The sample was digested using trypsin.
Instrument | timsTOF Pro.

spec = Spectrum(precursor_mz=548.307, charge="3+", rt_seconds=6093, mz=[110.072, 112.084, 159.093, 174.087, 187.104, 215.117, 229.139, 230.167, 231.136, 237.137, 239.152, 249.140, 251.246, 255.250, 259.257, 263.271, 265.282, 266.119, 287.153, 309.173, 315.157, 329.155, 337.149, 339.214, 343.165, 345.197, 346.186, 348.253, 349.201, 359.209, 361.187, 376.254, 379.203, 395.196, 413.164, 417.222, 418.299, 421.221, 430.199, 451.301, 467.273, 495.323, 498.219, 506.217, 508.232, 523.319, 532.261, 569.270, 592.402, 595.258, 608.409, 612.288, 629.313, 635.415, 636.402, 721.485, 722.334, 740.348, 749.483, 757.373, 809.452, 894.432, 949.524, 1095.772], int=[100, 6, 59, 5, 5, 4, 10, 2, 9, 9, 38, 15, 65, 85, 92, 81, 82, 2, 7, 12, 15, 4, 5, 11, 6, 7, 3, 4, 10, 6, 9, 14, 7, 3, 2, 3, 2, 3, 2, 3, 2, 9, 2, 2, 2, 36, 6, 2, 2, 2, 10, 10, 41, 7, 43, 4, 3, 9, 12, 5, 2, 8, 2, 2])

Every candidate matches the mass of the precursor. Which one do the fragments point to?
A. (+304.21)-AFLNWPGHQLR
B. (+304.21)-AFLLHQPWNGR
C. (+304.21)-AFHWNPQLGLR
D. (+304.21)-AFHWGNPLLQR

Option B, (+304.21)-AFLLHQPWNGR. The b and y ions that match come to 3 for A, 10 for B, 2 for C and 2 for D.

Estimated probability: 99%
Ions assigned: 110.07 [immonium H] | 159.09 [immonium W] | 636.40 [b3] | 629.31 [y5] | 523.32 [b2] | 315.16 [y5(2+)] | 376.25 [b1] | 749.48 [b4] | 608.41 [a3] | 612.29 [y5-NH3] | 740.35 [y6-NH3] | 495.32 [a2] | 894.43 [y7] | 532.26 [y4] | 757.37 [y6] | 329.16 [y3-NH3] | 348.25 [a1] | 346.19 [y3]